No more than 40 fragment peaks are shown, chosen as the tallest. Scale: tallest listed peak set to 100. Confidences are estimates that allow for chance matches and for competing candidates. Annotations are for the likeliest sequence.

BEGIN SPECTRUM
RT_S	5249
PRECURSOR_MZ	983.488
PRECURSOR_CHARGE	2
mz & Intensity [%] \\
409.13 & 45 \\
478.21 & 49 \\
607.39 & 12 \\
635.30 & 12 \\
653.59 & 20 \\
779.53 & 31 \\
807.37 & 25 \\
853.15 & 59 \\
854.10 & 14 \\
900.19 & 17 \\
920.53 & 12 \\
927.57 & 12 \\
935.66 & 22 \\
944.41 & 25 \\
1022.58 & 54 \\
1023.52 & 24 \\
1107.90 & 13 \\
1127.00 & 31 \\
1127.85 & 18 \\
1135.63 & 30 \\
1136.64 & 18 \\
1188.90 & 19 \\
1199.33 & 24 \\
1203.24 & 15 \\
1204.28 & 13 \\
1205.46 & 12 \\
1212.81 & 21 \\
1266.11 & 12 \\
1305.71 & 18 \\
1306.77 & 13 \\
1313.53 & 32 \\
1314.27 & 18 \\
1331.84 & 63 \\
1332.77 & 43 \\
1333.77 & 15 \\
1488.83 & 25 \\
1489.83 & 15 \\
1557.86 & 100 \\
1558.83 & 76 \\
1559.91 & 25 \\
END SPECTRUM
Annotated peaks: 1557.86 y14, 1558.83 y14 isotope, 1331.84 y12, 853.15 y15++, 1022.58 y9, 478.21 y4, 409.13 b3, 1332.77 y12 isotope, 779.53 y14++, 1135.63 y10, 944.41 b8, 1488.83 b13, 807.37 y7, 1023.52 y9 isotope, 935.66 y8, 1136.64 y10 isotope, 1489.83 b13 isotope, 927.57 b8-NH3, 607.39 y5, 635.30 b5
Candidate: M[Oxidation]NFPEPVISQSLEPFSK (almost certain)
Modified residues: oxidation on M1
Elemental formula: C89H136N20O28S
Backbone bonds with an ion: 9 of 16
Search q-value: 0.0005
Species: Mesomycoplasma hyopneumoniae
Order not fixed by the main ion series: M1-N2, P4-E5, P6-V7, S11-L12, P14-K17

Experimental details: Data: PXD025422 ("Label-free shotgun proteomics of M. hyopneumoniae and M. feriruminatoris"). The study covers Mesomycoplasma hyopneumoniae 232 and Mycoplasma feriruminatoris. Sample conditions: strain: 232; material: cells; medium: Hayflick medium without glucose with 0.5% sodium pyruvate; time: 48 h growth. The proteins were cleaved with trypsin. The instrument was LTQ Orbitrap Velos, and the fragmentation method was CID. The fragment scans are low resolution (about ±0.5 m/z).